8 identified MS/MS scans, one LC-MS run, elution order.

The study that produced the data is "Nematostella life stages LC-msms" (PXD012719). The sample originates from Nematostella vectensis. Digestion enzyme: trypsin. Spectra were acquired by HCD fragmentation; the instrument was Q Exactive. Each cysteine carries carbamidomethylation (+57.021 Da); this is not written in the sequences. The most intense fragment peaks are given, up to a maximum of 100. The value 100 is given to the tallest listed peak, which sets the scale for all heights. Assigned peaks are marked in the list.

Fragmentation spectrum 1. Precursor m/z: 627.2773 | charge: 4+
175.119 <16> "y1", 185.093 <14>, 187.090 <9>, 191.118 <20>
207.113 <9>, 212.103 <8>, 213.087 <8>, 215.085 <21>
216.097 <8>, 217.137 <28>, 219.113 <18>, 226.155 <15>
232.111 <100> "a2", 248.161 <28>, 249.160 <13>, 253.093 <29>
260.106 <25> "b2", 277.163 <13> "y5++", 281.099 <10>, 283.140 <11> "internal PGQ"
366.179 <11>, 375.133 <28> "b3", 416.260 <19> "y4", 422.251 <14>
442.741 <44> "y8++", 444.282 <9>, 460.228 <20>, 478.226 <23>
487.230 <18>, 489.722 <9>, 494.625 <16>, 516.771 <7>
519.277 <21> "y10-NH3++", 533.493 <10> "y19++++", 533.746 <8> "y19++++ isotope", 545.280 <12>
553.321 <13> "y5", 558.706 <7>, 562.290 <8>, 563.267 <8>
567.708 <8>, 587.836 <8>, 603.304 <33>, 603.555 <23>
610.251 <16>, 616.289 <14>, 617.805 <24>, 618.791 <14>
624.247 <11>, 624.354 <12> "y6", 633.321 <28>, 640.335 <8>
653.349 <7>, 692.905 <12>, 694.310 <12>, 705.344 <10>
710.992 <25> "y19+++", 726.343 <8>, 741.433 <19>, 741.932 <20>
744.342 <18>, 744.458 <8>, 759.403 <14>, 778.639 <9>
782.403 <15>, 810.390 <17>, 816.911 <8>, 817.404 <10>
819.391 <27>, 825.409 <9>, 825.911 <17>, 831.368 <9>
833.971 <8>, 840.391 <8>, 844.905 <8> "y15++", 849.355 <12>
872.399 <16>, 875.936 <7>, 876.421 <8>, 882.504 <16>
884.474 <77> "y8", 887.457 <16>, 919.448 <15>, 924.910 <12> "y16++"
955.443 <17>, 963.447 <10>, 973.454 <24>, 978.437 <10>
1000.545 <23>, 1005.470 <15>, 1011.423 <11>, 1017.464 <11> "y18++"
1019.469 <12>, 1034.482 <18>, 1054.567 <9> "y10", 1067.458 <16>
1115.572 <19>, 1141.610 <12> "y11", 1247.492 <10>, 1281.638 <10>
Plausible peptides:
#1 CVDPGQCSCYHSGIPYAHGAIR as its M+1 isotope, confident

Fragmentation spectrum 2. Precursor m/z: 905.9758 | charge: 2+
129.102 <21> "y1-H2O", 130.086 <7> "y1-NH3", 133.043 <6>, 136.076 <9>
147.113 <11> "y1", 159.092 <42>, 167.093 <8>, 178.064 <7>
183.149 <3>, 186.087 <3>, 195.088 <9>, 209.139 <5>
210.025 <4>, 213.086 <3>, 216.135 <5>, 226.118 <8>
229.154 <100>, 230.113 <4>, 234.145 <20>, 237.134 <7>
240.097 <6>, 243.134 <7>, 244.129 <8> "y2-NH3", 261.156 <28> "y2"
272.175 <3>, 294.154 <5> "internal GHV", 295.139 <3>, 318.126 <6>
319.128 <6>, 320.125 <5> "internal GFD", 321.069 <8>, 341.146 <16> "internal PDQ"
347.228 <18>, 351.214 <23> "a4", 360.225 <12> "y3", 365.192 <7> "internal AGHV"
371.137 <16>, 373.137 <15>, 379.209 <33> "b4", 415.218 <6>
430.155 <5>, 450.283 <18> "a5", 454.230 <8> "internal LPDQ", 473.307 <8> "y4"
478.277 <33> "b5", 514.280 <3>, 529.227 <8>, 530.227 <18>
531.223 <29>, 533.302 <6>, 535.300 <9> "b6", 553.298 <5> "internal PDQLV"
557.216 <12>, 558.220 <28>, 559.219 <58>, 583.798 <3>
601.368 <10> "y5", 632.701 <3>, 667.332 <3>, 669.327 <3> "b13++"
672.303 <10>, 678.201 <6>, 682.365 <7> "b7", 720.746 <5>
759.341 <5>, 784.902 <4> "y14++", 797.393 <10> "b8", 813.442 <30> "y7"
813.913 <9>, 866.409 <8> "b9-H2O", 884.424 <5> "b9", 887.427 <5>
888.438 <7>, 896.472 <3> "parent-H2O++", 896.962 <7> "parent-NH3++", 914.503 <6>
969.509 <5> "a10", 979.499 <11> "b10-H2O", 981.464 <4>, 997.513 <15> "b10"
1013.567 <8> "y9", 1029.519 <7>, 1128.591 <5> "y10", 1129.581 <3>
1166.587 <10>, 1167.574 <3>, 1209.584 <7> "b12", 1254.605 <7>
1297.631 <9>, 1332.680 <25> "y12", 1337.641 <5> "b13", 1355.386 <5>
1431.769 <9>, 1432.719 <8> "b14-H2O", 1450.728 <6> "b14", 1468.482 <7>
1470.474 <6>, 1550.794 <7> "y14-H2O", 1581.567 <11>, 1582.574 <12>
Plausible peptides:
#1 LAGHVGFDSLPDQLVNK as its M+1 isotope, confident

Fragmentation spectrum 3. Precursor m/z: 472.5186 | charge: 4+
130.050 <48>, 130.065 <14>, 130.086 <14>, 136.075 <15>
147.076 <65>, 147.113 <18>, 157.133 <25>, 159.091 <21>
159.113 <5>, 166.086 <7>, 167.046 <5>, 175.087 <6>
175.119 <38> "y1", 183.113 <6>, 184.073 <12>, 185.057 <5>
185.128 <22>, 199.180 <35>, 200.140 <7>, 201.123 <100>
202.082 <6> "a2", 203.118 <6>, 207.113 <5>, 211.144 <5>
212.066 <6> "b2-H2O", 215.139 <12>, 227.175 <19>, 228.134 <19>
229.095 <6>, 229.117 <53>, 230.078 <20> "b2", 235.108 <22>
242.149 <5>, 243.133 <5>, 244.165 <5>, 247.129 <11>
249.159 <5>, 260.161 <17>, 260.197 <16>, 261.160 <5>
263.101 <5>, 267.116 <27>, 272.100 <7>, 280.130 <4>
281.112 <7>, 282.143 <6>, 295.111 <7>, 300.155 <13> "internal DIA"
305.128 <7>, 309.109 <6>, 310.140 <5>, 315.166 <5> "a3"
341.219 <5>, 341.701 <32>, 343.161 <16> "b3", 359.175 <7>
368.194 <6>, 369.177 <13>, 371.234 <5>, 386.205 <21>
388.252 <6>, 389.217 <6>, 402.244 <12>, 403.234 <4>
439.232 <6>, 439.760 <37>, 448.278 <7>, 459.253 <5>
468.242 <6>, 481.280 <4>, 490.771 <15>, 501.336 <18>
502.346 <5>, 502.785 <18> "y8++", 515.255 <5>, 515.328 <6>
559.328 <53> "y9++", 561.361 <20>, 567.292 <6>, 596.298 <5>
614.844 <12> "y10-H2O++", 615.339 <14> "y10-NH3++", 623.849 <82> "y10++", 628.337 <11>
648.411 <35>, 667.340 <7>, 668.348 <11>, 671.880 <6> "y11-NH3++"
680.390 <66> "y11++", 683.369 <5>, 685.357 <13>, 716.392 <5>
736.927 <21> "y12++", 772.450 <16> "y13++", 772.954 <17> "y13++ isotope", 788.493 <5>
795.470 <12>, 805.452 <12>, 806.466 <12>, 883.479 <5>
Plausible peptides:
#1 NDIALLELSRPVKFDR as its M+1 isotope, confident

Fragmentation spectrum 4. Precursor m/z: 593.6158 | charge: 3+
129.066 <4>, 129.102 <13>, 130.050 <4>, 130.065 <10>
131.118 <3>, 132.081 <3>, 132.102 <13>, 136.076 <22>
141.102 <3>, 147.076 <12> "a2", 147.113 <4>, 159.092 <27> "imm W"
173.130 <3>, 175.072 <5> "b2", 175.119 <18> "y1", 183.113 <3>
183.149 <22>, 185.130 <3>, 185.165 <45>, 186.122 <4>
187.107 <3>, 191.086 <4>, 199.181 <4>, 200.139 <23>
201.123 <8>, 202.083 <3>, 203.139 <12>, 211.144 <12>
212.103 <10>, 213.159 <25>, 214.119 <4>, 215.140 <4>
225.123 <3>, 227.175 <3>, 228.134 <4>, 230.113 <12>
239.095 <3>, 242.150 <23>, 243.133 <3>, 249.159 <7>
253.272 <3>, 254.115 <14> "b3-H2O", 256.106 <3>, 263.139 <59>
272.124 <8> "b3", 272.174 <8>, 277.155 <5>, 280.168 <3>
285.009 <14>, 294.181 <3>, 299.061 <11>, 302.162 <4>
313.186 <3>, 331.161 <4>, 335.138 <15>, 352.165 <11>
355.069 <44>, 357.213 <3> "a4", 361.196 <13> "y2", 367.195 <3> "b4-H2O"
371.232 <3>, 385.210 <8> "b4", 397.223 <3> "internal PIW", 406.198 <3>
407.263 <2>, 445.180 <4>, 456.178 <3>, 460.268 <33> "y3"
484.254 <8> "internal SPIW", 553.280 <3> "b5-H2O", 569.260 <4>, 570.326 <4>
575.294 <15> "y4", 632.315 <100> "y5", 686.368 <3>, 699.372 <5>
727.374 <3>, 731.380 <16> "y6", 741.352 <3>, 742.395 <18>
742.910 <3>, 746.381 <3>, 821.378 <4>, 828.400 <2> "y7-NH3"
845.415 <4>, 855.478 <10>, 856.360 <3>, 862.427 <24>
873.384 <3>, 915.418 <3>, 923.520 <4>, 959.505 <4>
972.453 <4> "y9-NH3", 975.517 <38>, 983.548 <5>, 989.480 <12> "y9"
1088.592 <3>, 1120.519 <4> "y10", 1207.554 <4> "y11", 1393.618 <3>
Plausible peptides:
#1 SSPIWSMGSNVGDVWR as its M+1 isotope, confident

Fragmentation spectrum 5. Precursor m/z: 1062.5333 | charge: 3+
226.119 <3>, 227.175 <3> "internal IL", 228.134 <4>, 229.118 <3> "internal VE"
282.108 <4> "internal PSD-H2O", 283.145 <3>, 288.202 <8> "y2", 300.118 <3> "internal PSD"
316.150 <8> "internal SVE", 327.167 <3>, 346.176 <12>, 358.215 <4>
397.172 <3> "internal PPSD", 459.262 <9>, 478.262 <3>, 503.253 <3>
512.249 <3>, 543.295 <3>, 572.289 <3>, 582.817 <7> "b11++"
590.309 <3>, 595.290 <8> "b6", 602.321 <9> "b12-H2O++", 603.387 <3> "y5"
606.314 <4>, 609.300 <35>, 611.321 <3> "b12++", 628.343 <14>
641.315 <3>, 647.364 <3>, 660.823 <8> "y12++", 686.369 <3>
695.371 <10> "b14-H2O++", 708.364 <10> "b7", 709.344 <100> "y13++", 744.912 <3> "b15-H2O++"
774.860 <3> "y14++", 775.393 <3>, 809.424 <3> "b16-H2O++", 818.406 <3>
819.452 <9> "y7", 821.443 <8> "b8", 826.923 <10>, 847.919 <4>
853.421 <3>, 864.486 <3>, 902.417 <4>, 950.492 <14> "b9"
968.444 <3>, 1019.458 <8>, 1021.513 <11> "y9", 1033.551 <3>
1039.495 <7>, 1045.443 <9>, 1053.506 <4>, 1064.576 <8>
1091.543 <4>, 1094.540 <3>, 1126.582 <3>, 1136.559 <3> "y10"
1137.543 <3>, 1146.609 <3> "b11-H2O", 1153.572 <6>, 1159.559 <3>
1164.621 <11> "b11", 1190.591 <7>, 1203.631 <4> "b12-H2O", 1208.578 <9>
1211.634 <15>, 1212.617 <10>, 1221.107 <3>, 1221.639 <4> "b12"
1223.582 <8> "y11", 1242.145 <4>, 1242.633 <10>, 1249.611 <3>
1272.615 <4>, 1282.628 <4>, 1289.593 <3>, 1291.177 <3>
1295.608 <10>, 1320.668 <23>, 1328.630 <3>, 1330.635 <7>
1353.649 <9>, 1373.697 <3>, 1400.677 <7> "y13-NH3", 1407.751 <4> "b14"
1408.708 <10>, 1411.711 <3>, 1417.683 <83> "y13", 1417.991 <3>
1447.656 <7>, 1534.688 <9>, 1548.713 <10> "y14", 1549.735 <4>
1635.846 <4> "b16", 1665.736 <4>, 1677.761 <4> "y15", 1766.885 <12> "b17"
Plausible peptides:
#1 GGTIHEILELTGVSVEMPPSDSDSETITLR as its M+2 isotope, confident

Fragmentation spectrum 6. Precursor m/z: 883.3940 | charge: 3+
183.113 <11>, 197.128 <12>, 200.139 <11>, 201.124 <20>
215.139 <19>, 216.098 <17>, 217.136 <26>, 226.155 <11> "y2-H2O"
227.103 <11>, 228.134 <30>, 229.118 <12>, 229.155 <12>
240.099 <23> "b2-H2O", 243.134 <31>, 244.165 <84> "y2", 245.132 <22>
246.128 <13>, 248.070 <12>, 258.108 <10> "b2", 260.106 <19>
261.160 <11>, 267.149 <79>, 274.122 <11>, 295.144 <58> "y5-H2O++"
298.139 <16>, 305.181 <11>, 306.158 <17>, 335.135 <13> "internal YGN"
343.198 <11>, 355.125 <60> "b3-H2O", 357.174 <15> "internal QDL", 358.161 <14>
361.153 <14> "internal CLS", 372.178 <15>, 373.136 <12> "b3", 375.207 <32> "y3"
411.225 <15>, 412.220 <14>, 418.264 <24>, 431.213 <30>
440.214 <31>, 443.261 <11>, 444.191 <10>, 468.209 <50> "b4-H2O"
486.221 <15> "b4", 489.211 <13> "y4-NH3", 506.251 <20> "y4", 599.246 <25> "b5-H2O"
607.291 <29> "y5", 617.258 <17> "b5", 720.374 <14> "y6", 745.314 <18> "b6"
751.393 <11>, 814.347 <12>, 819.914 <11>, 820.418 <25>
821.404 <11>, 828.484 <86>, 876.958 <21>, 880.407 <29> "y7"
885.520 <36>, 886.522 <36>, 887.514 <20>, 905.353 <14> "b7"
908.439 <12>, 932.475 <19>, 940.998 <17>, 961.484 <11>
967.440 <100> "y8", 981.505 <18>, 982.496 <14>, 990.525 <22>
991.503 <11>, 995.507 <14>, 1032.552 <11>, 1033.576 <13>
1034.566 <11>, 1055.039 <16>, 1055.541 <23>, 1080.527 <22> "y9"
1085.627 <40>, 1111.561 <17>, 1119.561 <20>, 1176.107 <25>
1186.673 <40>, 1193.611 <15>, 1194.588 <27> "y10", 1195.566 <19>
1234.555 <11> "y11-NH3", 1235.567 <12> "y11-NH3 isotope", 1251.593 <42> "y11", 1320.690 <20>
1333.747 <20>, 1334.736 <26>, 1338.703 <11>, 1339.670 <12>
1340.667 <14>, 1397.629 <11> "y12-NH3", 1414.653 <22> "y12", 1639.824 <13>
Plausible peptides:
#1 EQDLMQCLSQYGNISCITMMPK as its M+1 isotope, confident

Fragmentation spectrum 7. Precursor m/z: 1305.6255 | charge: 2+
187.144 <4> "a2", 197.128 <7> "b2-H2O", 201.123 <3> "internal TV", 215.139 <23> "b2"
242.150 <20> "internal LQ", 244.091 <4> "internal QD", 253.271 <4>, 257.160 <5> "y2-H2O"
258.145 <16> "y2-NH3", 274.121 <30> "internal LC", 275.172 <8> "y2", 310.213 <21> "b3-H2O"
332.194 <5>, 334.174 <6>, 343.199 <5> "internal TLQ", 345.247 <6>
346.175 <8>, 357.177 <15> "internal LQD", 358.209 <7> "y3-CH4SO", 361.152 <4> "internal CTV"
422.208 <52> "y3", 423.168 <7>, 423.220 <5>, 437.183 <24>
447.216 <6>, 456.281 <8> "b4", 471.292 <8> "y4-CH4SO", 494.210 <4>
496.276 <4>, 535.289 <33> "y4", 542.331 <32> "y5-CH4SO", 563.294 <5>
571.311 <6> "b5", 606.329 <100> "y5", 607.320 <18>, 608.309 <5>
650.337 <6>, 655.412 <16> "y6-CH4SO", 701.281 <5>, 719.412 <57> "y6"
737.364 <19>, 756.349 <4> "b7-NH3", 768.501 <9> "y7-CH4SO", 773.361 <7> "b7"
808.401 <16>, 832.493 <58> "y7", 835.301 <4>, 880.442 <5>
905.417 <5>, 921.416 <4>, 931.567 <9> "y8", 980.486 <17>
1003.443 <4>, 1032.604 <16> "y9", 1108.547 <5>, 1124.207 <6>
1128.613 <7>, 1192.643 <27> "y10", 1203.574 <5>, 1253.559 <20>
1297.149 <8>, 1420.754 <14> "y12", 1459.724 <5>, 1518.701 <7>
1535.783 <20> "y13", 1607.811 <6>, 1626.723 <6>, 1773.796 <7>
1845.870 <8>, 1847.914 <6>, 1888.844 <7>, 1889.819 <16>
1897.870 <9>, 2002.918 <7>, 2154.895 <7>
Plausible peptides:
#1 ITLQDSDDDADDLCTVIIALM[Oxidation]QK as its M+1 isotope, confident

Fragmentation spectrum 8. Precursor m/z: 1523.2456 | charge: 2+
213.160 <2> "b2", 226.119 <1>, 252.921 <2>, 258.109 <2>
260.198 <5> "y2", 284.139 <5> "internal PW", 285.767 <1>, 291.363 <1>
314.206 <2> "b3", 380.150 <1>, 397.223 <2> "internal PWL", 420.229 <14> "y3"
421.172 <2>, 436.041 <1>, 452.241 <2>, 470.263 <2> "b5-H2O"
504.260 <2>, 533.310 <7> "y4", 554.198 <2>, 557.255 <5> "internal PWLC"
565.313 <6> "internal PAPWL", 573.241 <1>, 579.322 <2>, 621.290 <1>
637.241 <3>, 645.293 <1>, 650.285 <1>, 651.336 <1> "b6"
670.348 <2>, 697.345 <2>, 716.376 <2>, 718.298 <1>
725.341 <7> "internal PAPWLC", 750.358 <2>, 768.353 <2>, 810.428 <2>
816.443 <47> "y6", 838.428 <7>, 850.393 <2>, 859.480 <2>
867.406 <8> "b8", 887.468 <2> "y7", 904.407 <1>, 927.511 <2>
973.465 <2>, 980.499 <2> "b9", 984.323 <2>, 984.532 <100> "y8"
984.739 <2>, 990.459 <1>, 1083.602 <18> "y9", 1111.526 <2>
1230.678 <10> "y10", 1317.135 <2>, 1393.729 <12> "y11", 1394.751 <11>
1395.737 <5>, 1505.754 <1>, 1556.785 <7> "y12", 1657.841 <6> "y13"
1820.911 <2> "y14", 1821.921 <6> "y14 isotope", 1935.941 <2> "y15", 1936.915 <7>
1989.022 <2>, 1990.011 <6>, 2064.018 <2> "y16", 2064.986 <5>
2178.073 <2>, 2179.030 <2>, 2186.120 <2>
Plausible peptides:
#1 IVTSSYTDLQDYTYYFVPAPWLCIK as its M+2 isotope, fairly confident
#2 IVTSSYTDLQ[Deamidated]DYTYYFVPAPWLCIK as its M+1 isotope, doubtful
The 1 Da shift has two readings: isotope or deamidation.